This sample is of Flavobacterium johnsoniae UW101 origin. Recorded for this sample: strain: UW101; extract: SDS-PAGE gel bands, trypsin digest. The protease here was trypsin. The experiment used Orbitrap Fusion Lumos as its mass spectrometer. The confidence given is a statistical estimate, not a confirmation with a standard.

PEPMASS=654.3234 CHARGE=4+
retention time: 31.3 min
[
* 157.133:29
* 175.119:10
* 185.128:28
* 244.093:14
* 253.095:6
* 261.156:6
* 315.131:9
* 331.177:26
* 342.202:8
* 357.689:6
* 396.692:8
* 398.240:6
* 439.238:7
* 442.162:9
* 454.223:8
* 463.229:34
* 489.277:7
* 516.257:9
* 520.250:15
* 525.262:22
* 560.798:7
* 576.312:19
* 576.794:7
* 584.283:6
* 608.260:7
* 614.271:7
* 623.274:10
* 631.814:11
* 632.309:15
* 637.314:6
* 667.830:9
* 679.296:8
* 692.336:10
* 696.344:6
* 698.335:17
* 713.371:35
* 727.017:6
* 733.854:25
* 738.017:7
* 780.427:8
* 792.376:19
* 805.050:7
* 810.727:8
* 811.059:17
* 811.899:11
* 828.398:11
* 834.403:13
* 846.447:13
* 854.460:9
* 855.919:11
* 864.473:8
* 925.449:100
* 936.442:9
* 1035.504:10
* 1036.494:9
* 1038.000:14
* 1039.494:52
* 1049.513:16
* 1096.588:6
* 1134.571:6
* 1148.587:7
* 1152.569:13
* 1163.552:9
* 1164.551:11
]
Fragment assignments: 157.133 a2, 175.119 y1, 185.128 b2, 244.093 int. DQ, 253.095 int. HD, 315.131 int. ADQ, 396.692 b7++, 454.223 y8-H2O++, 463.229 y8++, 489.277 y4, 516.257 b10-H2O++, 520.250 y9++, 525.262 b10++, 576.312 y5, 576.794 y10++, 631.814 y11-H2O++, 632.309 y11-NH3++, 667.830 b13++, 692.336 y19+++, 696.344 y6-NH3, 698.335 y12++, 713.371 y6, 733.854 y13++, 738.017 y20+++, 792.376 b7, 810.727 y22+++, 811.059 y22+++ isotope, 811.899 y15++, 828.398 y7, 834.403 y23+++, 925.449 y8, 1038.000 y19++, 1039.494 y9, 1049.513 b10, 1134.571 y10-H2O, 1148.587 b11, 1152.569 y10
Ranking:
- IAAFHHDLSGVADQLNPDHSSNLR - 75%
- other - 25%